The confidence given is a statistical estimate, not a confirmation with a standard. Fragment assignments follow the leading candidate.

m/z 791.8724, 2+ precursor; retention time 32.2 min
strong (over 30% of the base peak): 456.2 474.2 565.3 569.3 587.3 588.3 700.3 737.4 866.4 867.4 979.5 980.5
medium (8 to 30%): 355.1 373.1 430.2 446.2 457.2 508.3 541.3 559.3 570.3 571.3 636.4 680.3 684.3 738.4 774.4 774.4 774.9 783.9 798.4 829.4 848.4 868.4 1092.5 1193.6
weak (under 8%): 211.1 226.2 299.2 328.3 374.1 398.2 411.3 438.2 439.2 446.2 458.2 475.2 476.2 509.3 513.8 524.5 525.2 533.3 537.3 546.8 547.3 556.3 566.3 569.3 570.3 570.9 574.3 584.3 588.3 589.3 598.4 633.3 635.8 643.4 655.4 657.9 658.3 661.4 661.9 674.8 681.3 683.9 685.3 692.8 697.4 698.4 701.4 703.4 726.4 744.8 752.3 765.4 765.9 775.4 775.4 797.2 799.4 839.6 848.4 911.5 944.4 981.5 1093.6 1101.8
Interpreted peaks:
- y3 +KTY, 411.3
- y4 +P, 508.3
- y5 +G, 565.3
- y6 +D, 680.3
- y7 +G, 737.4
- y8 +E, 866.4
- y9 +L, 979.5
- y10 +L, 1092.5
- y10++, 546.8
- y11 +T, 1193.6
- y12++ +Q, 661.4
- y8-H2O, 848.4
- b3-NH3, 373.1
- b4-NH3, 474.2
- b5-NH3, 587.3
- b6-NH3, 700.3
- b7-NH3, 829.4
- b3-NH3 13C, 374.1
- b4-NH3 13C, 475.2
- y4 13C, 509.3
- y5 13C, 566.3
- y6 13C, 681.3
- b6-NH3 13C, 701.4
- y7 13C, 738.4
- y8 13C, 867.4
- y9 13C, 980.5
- y10 13C, 1093.6
Putative peptide: C(+57.02)TQTLLEGDGPKTY (0.99)
Modified residues: carbamidomethylation on C1 | Calculated mass: 1581.7345 Da | Share of listed intensity explained: 50% | Backbone bonds with an ion: 10 of 13 | Source protein: Cellular retinoic acid-binding protein 1 (CRABP1, P29762) | Residues whose order the peaks leave open: C1-T2, K12-Y14

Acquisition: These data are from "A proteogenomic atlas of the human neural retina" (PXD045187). Source species: Homo sapiens. Sample details: material: neural retina; clinical group: healthy (no visual impairment). The proteins were cleaved with chymotrypsin. For these measurements the instrument was timsTOF Pro 2. MS2 resolution: low (0.5 m/z tolerance).